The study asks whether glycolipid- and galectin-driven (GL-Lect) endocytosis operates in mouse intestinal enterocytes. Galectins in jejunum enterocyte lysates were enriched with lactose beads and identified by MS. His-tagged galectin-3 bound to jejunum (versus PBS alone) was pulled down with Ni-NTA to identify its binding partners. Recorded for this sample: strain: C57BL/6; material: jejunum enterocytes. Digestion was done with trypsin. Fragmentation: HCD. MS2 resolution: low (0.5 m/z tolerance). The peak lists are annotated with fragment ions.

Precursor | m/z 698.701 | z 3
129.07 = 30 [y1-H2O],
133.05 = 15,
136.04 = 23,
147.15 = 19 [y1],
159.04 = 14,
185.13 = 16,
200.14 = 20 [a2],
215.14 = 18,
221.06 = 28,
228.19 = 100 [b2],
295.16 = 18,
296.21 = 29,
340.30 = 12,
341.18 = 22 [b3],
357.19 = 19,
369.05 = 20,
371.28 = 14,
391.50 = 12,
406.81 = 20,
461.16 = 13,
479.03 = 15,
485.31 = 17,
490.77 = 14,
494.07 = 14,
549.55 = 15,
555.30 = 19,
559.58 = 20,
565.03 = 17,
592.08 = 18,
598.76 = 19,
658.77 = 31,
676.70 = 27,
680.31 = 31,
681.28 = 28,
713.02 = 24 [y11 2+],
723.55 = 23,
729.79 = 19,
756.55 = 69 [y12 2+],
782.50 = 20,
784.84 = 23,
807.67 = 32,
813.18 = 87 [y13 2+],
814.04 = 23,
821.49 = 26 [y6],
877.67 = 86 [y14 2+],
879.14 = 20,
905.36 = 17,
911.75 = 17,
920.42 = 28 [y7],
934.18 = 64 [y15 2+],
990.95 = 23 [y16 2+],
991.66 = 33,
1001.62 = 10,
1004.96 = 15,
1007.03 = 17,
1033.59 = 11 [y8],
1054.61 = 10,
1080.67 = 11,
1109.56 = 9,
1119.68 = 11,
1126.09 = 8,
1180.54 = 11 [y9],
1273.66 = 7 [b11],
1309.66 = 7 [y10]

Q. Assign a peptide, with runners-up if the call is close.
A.
#1 LNIEISDEFLVQFRQDK (almost certain)

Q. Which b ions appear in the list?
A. b2, b3 and b11.

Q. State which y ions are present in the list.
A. y1, y6, y7, y8, y9, y10, y11, y12, y13, y14, y15 and y16.

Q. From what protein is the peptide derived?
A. Unconventional myosin-Ib (Myo1b, P46735), residues 1060 to 1076.

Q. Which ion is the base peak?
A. The peak at m/z 228.19 comes from b2, that is, the first 2 residues (LN), charge 1+.